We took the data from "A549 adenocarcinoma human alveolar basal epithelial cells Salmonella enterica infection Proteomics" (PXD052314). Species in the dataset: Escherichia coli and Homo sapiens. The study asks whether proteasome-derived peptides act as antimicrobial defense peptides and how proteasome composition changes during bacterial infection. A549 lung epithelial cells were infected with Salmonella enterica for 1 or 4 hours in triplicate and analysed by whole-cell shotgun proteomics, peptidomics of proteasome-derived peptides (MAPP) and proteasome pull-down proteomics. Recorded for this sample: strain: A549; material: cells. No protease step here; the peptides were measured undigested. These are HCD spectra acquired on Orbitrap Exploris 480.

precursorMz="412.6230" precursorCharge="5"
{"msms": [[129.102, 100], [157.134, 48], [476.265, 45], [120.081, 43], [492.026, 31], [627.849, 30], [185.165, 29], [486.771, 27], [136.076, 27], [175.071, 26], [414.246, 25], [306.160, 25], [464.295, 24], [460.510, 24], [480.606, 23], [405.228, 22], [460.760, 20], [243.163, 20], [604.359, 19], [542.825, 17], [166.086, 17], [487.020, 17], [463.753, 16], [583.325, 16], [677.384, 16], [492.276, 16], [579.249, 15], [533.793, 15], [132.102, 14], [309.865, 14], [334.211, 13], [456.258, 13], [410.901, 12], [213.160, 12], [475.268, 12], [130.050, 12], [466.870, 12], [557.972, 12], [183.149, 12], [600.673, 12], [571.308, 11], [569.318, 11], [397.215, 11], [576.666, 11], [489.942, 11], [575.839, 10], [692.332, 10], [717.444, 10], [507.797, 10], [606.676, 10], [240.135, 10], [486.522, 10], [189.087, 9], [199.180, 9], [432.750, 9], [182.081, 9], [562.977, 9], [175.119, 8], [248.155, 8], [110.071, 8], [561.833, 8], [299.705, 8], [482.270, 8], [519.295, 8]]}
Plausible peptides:
* DSEDKDKEGKPLLKAVMR (90%)
Modifications: none
Monoisotopic mass: 2058.0779 Da
Precursor error: +0.3 ppm
Intensity explained: 18%
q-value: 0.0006
Species: Homo sapiens
Neutral mass: 2058.079 Da
Stretches of unproven order: D1-E3, D4-K10, P11-L12
Fragment ions: 175.07 [a2], 175.12 [y1], 306.16 [y2], 309.87 [y8^3], 405.23 [y3], 464.30 [y8^2], 476.27 [y4], 576.67 [y15^3], 604.36 [y5], 717.44 [y6]